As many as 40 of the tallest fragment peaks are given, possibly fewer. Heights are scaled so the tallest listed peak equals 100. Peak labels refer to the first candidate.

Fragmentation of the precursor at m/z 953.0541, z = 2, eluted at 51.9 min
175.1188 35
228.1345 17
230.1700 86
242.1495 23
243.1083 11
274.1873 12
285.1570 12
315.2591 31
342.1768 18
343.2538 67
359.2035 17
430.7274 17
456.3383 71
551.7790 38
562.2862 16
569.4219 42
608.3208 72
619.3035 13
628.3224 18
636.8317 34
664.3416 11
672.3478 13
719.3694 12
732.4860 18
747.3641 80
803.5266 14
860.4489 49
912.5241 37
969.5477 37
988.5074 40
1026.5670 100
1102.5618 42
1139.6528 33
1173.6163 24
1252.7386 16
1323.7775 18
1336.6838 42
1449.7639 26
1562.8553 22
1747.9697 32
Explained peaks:
* 175.1188 = y1
* 230.1700 = whole tag
* 315.2591 = a1
* 342.1768 = y3-NH3
* 343.2538 = b1
* 359.2035 = y3
* 456.3383 = b2
* 569.4219 = b3
* 732.4860 = b4
* 803.5266 = b5
* 1173.6163 = y12
* 1336.6838 = y13
* 1449.7639 = y14
* 1562.8553 = y15
Peptide matches:
* (+229.16)-LLIYAASTLQSGVPSR | good, 90%
Monoisotopic mass: 1904.0934 Da | Intensity explained: 39% | Backbone bonds with an ion: 7 of 15

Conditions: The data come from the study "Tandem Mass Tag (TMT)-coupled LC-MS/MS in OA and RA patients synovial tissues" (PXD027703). In terms of species, the sample is from Homo sapiens. Synovial tissue lysed in SDT buffer (SDS, Tris, DTT), trypsin digestion, TMT labelling, high pH reversed-phase fractionation into fractions, LC-MS/MS on Q Exactive. The sample: run type: fraction series; material: synovial tissue; mixed groups: rheumatoid arthritis pools and osteoarthritis pools; extract: high pH reversed-phase peptide fraction. The enzyme used for digestion was trypsin. Data were collected with HCD fragmentation on Q Exactive.